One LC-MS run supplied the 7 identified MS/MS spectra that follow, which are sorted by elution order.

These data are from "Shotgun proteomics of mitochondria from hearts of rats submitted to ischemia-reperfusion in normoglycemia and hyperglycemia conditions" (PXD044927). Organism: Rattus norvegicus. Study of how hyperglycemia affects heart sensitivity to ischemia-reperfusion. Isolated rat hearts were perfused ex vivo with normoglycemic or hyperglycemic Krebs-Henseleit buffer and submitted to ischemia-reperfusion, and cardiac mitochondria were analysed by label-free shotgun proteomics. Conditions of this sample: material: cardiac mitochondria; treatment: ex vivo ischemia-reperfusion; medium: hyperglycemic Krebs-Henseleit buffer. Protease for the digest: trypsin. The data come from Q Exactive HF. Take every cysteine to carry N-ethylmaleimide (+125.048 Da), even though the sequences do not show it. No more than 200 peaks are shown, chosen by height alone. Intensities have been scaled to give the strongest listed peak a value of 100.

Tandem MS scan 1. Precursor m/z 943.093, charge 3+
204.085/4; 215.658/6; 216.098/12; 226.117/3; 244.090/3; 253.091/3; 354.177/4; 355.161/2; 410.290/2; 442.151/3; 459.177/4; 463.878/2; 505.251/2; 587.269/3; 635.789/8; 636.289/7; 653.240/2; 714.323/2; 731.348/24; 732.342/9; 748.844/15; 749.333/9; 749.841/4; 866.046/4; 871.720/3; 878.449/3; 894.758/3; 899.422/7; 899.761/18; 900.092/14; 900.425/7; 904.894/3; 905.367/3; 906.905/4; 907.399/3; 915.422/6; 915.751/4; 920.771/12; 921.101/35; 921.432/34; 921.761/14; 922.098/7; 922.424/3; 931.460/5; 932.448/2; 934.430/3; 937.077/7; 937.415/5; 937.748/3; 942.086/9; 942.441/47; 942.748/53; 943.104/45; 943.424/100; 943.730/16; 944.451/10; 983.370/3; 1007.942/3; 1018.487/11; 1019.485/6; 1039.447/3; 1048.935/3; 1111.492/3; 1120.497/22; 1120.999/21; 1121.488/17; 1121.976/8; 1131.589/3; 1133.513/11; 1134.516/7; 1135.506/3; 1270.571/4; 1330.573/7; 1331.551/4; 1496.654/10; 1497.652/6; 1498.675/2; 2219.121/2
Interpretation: SQQDKPQSDSTGAPEHDSSIPEQMAR at M+1
ID confidence: 0.99
Other candidates: none
PTMs: none
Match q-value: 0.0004
Ions assigned: y4+ (505.251) | y6+ (731.348) | y8+ (931.460) | y9+ (1018.487) | y10+ (1133.513) | y11+ (1270.571) | y11++ (635.789) | y13+ (1496.654) | y13++ (748.844) | y17++ (906.905) | y19++ (1007.942) | y21++ (1120.497) | b2+ (216.098) | b4+ (459.177) | b5+ (587.269) | b8+ (899.422) | b13+ (1330.573) | b14++ (714.323) | b17++ (904.894) | y21-H2O++ (1111.492) | b4-NH3+ (442.151) | b20-H2O++ (1039.447) | p-NH3+++ (937.077) | p+++ (942.748) | internal PQ (226.117) | internal QD (244.090) | internal HD (253.091) | internal PEQ (355.161) | y11++ M+1 (636.289) | b8+ M+1 (900.425) | y17++ M+1 (907.399) | p-NH3+++ M+1 (937.415) | p-NH3+++ M+2 (937.748) | y9+ M+1 (1019.485) | y21++ M+1 (1120.999) | y10+ M+1 (1134.516) | y13+ M+1 (1497.652)

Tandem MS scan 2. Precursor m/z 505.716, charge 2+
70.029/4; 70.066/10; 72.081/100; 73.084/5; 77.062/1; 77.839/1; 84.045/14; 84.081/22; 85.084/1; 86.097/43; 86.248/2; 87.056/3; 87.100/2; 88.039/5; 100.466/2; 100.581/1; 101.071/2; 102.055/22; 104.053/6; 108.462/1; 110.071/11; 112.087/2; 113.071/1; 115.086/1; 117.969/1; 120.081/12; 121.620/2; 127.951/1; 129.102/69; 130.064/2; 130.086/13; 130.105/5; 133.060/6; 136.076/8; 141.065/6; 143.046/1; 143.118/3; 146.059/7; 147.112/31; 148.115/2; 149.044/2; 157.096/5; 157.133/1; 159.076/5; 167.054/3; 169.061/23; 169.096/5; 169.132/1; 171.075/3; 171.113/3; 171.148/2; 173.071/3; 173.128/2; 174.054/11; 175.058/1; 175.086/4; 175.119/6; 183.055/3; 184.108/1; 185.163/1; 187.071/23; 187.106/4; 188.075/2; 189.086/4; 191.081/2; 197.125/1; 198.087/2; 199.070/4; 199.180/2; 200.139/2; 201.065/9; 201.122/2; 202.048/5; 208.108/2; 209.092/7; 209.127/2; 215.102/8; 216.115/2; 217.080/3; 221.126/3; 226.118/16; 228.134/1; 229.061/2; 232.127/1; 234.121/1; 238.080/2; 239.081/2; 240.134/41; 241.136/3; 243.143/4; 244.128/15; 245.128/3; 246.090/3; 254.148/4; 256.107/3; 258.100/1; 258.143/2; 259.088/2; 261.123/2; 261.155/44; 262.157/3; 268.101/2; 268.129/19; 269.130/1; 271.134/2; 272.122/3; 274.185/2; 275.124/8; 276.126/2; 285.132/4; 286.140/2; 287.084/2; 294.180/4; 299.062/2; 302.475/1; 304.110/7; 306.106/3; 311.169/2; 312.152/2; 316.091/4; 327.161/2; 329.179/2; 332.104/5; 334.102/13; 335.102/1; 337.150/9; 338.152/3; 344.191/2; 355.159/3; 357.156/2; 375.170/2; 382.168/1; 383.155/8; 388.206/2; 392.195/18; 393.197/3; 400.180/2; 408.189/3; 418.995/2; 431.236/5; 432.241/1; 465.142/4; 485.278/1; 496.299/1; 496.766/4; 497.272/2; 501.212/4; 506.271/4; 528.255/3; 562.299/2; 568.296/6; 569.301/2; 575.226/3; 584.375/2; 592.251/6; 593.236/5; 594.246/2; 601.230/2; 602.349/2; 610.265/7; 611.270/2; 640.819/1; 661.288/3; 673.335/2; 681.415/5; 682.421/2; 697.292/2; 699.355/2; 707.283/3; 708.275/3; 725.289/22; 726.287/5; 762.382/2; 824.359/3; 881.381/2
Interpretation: EGVDW(+31.99)MNK
ID confidence: 0.90
Other candidates: none
PTMs: dioxidation on W5
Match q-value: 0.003
Ions assigned: y1+ (147.112) | y2+ (261.155) | y3+ (392.195) | y4+ (610.265) | y5+ (725.289) | y6+ (824.359) | y7+ (881.381) | b2+ (187.071) | b3+ (286.140) | y1-H2O+ (129.102) | y1-NH3+ (130.086) | y2-H2O+ (243.143) | y2-NH3+ (244.128) | y3-NH3+ (375.170) | y4-H2O+ (592.251) | y4-NH3+ (593.236) | y5-H2O+ (707.283) | b2-H2O+ (169.061) | b3-H2O+ (268.129) | b4-H2O+ (383.155) | b5-H2O+ (601.230) | a1+ (102.055) | a2+ (159.076) | a3+ (258.143) | internal GV (157.096) | internal VD-CO (187.106) | internal VD (215.102) | internal MN (246.090) | internal GVD (272.122) | internal DW(+31.99)-CO (306.106) | internal DW(+31.99) (334.102) | internal DW(+31.99)M (465.142) | V immonium (72.081) | E-H2O immonium (84.045) | K-NH3 immonium (84.081) | N immonium (87.056) | D immonium (88.039) | M immonium (104.053) | V immonium M+1 (73.084) | K-NH3 immonium M+1 (85.084) | y1-H2O+ M+1 (130.105) | y1+ M+1 (148.115) | b2+ M+1 (188.075) | y2+ M+1 (262.157) | b3-H2O+ M+1 (269.130) | internal DW(+31.99) M+1 (335.102) | y3+ M+1 (393.197) | y4+ M+1 (611.270) | y5+ M+1 (726.287)

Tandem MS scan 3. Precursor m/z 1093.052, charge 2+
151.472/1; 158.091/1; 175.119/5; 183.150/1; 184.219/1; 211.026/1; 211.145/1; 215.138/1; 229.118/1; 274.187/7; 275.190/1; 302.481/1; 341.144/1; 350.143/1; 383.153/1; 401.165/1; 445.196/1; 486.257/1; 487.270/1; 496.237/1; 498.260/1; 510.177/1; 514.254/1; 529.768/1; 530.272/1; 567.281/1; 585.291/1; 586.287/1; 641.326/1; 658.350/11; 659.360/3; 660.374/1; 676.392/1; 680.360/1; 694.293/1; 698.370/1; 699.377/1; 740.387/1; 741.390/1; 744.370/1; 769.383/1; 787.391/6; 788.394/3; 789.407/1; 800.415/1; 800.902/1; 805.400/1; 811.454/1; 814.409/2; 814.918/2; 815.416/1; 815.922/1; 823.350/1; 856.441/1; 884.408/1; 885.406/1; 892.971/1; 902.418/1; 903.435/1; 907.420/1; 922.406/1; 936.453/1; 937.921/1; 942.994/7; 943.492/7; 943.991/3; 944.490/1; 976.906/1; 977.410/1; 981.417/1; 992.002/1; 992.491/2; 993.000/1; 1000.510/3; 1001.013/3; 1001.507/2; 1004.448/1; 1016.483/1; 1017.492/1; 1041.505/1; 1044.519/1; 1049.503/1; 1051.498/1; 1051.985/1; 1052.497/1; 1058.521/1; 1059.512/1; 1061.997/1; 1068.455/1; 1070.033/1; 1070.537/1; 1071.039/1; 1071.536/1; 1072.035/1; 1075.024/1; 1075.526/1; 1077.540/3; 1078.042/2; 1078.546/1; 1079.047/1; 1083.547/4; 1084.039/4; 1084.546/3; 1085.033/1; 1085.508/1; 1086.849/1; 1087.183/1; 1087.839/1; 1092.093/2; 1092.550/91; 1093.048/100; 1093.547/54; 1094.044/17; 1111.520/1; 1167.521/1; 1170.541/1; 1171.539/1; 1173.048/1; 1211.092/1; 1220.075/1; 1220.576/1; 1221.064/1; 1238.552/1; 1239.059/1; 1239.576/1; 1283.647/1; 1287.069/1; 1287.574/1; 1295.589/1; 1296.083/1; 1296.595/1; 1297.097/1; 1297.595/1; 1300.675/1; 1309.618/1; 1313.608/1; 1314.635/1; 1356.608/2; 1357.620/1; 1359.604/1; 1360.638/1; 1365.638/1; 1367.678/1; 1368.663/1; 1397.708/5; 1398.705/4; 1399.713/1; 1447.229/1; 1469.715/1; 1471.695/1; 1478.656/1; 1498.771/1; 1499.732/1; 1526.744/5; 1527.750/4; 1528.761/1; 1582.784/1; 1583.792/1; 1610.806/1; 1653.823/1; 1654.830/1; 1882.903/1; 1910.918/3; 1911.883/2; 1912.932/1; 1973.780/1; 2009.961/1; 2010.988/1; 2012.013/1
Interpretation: SPDTIALIWERDEPGTEVR at M+1
ID confidence: 0.99
Other candidates: none
PTMs: none
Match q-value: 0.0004
Ions assigned: y1+ (175.119) | y2+ (274.187) | y6+ (658.350) | y7+ (787.391) | y8+ (902.418) | y9+ (1058.521) | y9++ (529.768) | y13++ (800.415) | y16++ (942.994) | y17++ (1000.510) | b4+ (401.165) | b5+ (514.254) | b6+ (585.291) | b7+ (698.370) | b8+ (811.454) | b12+ (1397.708) | b13+ (1526.744) | b17+ (1910.918) | b18+ (2009.961) | y1-NH3+ (158.091) | y6-NH3+ (641.326) | y7-H2O+ (769.383) | y8-H2O+ (884.408) | y9-NH3+ (1041.505) | y10-NH3+ (1170.541) | y11-NH3+ (1356.608) | y12-NH3+ (1469.715) | y13-NH3+ (1582.784) | y14-NH3+ (1653.823) | y17-NH3++ (992.002) | b4-H2O+ (383.153) | b5-H2O+ (496.237) | b6-H2O+ (567.281) | b7-H2O+ (680.360) | a5+ (486.257) | a17+ (1882.903) | p-H2O++ (1083.547) | p++ (1092.550) | internal TI (215.138) | internal EV (229.118) | y2+ M+1 (275.190) | y9++ M+1 (530.272) | b7+ M+1 (699.377) | y7+ M+1 (788.394) | y8-H2O+ M+1 (885.406) | y16++ M+1 (943.492) | y16++ M+2 (943.991) | y16++ M+3 (944.490) | y17++ M+1 (1001.013) | y17++ M+2 (1001.507) | p++ M+1 (1093.048) | p++ M+2 (1093.547) | p++ M+3 (1094.044) | y10-NH3+ M+1 (1171.539) | y11-NH3+ M+1 (1357.620) | b12+ M+1 (1398.705) | b12+ M+2 (1399.713) | b13+ M+1 (1527.750) | b13+ M+2 (1528.761) | y13-NH3+ M+1 (1583.792) | y14-NH3+ M+1 (1654.830)

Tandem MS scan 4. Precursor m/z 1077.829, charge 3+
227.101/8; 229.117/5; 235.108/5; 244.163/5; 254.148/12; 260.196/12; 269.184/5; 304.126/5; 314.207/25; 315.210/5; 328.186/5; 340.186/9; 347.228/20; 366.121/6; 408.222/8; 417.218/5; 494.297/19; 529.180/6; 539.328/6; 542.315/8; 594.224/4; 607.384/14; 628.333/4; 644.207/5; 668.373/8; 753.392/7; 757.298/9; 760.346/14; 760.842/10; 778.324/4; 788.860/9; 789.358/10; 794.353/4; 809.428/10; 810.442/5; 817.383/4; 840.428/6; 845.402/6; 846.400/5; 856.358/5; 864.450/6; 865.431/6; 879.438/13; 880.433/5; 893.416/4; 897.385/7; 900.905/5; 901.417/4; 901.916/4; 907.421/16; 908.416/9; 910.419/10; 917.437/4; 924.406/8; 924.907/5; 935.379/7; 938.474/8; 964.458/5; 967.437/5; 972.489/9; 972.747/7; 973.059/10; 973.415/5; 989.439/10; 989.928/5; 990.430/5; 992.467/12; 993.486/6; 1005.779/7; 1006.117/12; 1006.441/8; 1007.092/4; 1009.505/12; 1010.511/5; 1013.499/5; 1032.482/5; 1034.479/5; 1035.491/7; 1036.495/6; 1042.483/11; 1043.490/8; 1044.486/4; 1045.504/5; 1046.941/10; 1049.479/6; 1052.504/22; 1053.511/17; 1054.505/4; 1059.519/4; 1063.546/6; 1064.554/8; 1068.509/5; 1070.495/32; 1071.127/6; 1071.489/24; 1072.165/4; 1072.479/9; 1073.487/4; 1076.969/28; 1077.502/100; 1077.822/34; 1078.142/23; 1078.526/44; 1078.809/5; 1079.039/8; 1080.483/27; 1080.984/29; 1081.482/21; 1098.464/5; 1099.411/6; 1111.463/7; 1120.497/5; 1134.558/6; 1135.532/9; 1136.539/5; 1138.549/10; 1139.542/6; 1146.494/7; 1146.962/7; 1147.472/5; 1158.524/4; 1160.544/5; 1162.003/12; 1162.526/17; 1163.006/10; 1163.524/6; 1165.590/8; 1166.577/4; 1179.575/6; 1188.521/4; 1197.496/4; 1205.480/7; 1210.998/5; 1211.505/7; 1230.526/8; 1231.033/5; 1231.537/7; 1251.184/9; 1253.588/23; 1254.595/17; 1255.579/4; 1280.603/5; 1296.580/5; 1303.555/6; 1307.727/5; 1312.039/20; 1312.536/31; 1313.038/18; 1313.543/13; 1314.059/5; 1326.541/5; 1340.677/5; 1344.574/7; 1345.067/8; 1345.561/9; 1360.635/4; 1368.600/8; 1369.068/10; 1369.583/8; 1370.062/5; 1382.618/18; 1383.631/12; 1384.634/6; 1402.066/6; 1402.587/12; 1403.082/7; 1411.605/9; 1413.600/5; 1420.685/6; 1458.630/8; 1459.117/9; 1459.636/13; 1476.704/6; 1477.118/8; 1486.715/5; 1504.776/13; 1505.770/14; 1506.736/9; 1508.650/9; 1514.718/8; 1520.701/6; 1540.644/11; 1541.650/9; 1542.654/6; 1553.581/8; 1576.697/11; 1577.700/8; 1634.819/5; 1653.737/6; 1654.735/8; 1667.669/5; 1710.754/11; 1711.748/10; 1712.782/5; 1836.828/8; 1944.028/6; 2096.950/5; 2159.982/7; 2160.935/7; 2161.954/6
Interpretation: TLVLDCHYPEDEIGHEDEAESDIFSIK at M+2
ID confidence: 0.99
Other candidates: none
PTMs: only the fixed ones
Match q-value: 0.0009
Ions assigned: y2+ (260.196) | y3+ (347.228) | y4+ (494.297) | y5+ (607.384) | y7+ (809.428) | y8+ (938.474) | y9+ (1009.505) | y10+ (1138.549) | y11+ (1253.588) | y12+ (1382.618) | y13++ (760.346) | y14+ (1576.697) | y14++ (788.860) | y15++ (845.402) | y17++ (967.437) | y19+ (2159.982) | y19++ (1080.483) | y20++ (1162.003) | y21++ (1230.526) | y22++ (1344.574) | y23++ (1402.066) | y24++ (1458.630) | y24+++ (972.747) | y25+++ (1005.779) | b3+ (314.207) | b5+ (542.315) | b7+ (907.421) | b8+ (1070.495) | b10+ (1296.580) | b11+ (1411.605) | b12+ (1540.644) | b13+ (1653.737) | b14+ (1710.754) | b15++ (924.406) | b19++ (1146.494) | b20++ (1210.998) | b22++ (1312.039) | b23++ (1368.600) | y16-H2O++ (900.905) | b8-H2O+ (1052.504) | a7+ (879.438) | p-H2O+++ (1071.127) | internal PE (227.101) | internal LD (229.117) | internal FS (235.108) | internal VLD (328.186) | internal CH (366.121) | internal CHY (529.180) | internal DCHY (644.207) | b3+ M+1 (315.210) | y13++ M+1 (760.842) | y14++ M+1 (789.358) | b15++ M+1 (924.907) | y25+++ M+1 (1006.117) | y9+ M+1 (1010.511) | b8-H2O+ M+1 (1053.511) | y19++ M+1 (1080.984) | y19++ M+2 (1081.482) | b20++ M+1 (1211.505) | y21++ M+1 (1231.033) | y21++ M+2 (1231.537) | y11+ M+1 (1254.595) | b22++ M+1 (1312.536) | b22++ M+2 (1313.038) | b22++ M+3 (1313.543) | y22++ M+1 (1345.067) | y22++ M+2 (1345.561) | y12+ M+1 (1383.631) | y12+ M+2 (1384.634) | b12+ M+1 (1541.650) | b12+ M+2 (1542.654) | y14+ M+1 (1577.700) | b13+ M+1 (1654.735) | b14+ M+1 (1711.748)

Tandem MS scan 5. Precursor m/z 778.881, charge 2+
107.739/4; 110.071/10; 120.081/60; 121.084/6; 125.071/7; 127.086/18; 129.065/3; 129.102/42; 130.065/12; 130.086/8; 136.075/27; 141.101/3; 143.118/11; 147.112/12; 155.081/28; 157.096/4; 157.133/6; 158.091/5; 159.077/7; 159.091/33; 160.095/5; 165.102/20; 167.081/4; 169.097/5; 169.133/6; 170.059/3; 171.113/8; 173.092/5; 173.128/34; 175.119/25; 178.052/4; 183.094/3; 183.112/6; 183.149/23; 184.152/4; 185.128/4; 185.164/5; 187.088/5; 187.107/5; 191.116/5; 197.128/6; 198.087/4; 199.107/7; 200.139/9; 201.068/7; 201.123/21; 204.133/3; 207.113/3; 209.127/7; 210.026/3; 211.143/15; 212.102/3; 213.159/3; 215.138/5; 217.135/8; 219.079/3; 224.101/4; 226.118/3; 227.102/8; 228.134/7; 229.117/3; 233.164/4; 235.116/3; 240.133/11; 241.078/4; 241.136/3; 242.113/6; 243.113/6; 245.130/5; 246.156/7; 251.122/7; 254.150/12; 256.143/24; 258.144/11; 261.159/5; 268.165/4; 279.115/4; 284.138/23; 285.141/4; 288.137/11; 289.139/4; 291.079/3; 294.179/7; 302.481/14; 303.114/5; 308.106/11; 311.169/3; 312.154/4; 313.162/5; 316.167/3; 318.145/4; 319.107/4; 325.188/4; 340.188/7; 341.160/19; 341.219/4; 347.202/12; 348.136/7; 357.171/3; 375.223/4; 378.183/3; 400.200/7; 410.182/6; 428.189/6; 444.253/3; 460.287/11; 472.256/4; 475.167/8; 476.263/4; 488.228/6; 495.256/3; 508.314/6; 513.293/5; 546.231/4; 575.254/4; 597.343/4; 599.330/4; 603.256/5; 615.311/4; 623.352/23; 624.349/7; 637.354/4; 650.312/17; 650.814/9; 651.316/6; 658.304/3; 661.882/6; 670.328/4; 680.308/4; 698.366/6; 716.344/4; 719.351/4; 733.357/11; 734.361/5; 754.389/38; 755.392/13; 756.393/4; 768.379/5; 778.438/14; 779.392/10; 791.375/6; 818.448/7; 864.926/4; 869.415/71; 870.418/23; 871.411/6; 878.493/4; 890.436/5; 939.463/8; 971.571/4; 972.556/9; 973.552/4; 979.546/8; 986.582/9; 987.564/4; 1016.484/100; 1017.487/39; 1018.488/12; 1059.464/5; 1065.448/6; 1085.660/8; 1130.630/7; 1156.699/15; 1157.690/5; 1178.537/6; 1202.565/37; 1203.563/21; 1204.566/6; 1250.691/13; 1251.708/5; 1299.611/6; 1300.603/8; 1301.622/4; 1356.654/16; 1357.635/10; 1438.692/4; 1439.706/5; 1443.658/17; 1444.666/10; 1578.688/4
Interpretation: ISGPWFDMYLTAR
ID confidence: 0.99
Other candidates: none
PTMs: none
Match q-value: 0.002
Ions assigned: y1+ (175.119) | y2+ (246.156) | y3+ (347.202) | y4+ (460.287) | y5+ (623.352) | y6+ (754.389) | y7+ (869.415) | y8+ (1016.484) | y9+ (1202.565) | y10+ (1299.611) | y10++ (650.312) | y12+ (1443.658) | b2+ (201.123) | b3+ (258.144) | y1-NH3+ (158.091) | b2-H2O+ (183.112) | b3-H2O+ (240.133) | b6-H2O+ (670.328) | a2+ (173.128) | internal GP-CO (127.086) | internal GP (155.081) | internal TA (173.092) | internal LT-H2O (197.128) | internal LT (215.138) | internal SGP-H2O (224.101) | internal SGP (242.113) | internal PW-CO (256.143) | internal PW (284.138) | internal GPW (341.160) | internal SGPW (428.189) | internal GPWF (488.228) | internal PWFD (546.231) | F immonium (120.081) | Y immonium (136.075) | W immonium (159.091) | F immonium M+1 (121.084) | W immonium M+1 (160.095) | b3-H2O+ M+1 (241.136) | internal PW M+1 (285.141) | y10++ M+1 (650.814) | y10++ M+2 (651.316) | y6+ M+1 (755.392) | y6+ M+2 (756.393) | y7+ M+1 (870.418) | y8+ M+1 (1017.487) | y8+ M+2 (1018.488) | y9+ M+1 (1203.563) | y9+ M+2 (1204.566) | y12+ M+1 (1444.666)

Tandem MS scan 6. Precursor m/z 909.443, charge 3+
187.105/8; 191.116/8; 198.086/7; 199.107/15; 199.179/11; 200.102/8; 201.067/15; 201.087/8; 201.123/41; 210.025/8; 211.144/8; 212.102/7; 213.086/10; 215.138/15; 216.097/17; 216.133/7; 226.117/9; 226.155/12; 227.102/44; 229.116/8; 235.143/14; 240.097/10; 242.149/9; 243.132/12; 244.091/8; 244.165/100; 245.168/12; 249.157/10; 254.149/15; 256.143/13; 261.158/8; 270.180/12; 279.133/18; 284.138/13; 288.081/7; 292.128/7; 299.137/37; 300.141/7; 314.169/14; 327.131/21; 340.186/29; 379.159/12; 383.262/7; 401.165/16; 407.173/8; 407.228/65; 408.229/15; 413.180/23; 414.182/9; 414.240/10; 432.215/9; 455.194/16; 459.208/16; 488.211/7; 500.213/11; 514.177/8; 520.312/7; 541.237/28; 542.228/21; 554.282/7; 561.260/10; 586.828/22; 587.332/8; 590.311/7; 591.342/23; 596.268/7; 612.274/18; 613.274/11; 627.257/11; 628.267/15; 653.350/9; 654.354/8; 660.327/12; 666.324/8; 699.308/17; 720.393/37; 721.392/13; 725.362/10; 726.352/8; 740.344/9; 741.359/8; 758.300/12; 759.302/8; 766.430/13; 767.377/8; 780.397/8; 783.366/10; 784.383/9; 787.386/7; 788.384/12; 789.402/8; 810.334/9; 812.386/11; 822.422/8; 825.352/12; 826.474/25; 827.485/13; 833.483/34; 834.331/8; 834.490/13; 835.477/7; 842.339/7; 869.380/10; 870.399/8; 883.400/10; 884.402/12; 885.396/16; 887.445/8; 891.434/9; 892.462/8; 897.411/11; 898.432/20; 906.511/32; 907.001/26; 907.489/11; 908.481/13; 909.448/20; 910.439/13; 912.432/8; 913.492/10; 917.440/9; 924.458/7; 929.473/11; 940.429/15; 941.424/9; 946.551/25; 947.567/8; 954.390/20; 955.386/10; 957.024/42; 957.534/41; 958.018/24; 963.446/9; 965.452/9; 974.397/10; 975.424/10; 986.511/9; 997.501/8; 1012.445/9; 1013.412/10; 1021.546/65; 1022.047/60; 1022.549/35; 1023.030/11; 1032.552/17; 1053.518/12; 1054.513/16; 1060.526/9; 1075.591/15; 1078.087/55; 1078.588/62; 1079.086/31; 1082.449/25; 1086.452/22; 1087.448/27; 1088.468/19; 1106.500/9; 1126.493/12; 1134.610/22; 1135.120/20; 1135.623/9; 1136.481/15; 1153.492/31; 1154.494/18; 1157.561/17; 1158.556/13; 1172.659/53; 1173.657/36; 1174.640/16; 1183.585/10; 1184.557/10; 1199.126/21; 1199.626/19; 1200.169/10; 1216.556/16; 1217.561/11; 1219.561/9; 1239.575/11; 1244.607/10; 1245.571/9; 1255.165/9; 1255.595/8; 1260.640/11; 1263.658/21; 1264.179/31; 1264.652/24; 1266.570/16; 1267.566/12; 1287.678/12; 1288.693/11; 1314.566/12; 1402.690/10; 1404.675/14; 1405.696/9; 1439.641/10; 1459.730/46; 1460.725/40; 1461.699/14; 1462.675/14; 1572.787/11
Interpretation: YYQSPWEQAIGDDPELLEALYPK at M+1
ID confidence: 0.99
Other candidates: none
PTMs: none
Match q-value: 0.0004
Ions assigned: y2+ (244.165) | y3+ (407.228) | y4+ (520.312) | y5+ (591.342) | y6+ (720.393) | y7+ (833.483) | y8+ (946.551) | y9+ (1075.591) | y10+ (1172.659) | y10++ (586.828) | y11+ (1287.678) | y12+ (1402.690) | y13+ (1459.730) | y14+ (1572.787) | y15++ (822.422) | b2+ (327.131) | b3+ (455.194) | b4+ (542.228) | b6+ (825.352) | b7+ (954.390) | b8+ (1082.449) | b9+ (1153.492) | b10+ (1266.570) | y2-H2O+ (226.155) | b9-NH3+ (1136.481) | a2+ (299.137) | internal AIG (242.149) | internal GDD (288.081) | internal LEA (314.169) | internal PEL (340.186) | internal YQS (379.159) | internal IGDD (401.165) | internal PWE (413.180) | internal SPWE (500.213) | internal PWEQ (541.237) | internal PWEQA (612.274) | internal PELLEA (653.350) | internal PWEQAI (725.362) | y2+ M+1 (245.168) | a2+ M+1 (300.141) | y3+ M+1 (408.229) | internal PWE M+1 (414.182) | y10++ M+1 (587.332) | internal PWEQA M+1 (613.274) | internal PELLEA M+1 (654.354) | y6+ M+1 (721.392) | y7+ M+1 (834.490) | b7+ M+1 (955.386) | b9+ M+1 (1154.494) | y10+ M+1 (1173.657) | b10+ M+1 (1267.566) | y11+ M+1 (1288.693) | y13+ M+1 (1460.725)

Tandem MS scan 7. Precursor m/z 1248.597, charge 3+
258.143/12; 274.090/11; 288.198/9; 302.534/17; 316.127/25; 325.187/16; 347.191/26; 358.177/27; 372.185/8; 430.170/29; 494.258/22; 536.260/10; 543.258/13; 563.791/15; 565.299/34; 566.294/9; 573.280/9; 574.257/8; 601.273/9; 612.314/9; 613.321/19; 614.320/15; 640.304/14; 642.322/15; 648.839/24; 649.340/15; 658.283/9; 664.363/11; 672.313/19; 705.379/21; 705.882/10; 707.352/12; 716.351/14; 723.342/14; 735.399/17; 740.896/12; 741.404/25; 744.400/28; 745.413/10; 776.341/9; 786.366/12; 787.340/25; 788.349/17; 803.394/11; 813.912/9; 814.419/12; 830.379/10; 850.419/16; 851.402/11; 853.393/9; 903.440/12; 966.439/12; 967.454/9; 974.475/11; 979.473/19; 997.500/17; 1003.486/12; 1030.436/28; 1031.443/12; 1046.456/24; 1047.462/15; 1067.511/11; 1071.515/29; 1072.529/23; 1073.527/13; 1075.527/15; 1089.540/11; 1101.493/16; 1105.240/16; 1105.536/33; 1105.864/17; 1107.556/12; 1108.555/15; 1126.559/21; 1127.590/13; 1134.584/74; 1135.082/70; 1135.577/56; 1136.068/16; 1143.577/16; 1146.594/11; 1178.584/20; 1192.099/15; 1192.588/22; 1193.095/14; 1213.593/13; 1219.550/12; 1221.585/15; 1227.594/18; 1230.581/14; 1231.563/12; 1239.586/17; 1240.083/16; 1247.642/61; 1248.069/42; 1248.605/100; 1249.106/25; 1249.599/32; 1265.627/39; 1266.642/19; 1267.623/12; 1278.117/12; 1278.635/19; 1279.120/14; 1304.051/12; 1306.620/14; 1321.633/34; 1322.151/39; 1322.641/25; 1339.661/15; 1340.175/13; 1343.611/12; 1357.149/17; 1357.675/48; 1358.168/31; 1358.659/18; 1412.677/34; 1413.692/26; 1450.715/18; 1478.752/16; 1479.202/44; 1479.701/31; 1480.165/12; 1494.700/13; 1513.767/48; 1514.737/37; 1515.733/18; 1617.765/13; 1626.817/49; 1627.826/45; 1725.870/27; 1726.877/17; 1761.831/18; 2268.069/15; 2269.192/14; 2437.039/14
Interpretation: WENPLM(+15.99)GWASTADPLSNMVLTFSAKEDAVAFAEK at M+1
ID confidence: 0.90
Other candidates: none
PTMs: oxidation on M6
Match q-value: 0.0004
Ions assigned: y3+ (347.191) | y4+ (494.258) | y5+ (565.299) | y6+ (664.363) | y7+ (735.399) | y8+ (850.419) | y9+ (979.473) | y10+ (1107.556) | y11+ (1178.584) | y12+ (1265.627) | y13+ (1412.677) | y14+ (1513.767) | y15+ (1626.817) | y15++ (813.912) | y16+ (1725.870) | y21++ (1134.584) | y22++ (1192.099) | y23++ (1227.594) | y24++ (1278.117) | y25++ (1321.633) | y26++ (1357.149) | y28++ (1478.752) | b2+ (316.127) | b3+ (430.170) | b5+ (640.304) | b6+ (787.340) | b8+ (1030.436) | b9+ (1101.493) | y2-H2O+ (258.143) | y10-H2O+ (1089.540) | b6-CH4SO+ (723.342) | b8-CH4SO+ (966.439) | a5+ (612.314) | internal NPL (325.187) | internal PLM(+15.99) (358.177) | internal PLSNM (543.258) | internal PLM(+15.99)GW (601.273) | internal PLSNMV (642.322) | internal PLM(+15.99)GWA (672.313) | a5+ M+1 (613.321) | a5+ M+2 (614.320) | b6+ M+1 (788.349) | y15++ M+1 (814.419) | b8+ M+1 (1031.443) | y10+ M+1 (1108.555) | y21++ M+1 (1135.082) | y21++ M+2 (1135.577) | y21++ M+3 (1136.068) | y13+ M+1 (1413.692) | y15+ M+1 (1627.826) | y16+ M+1 (1726.877)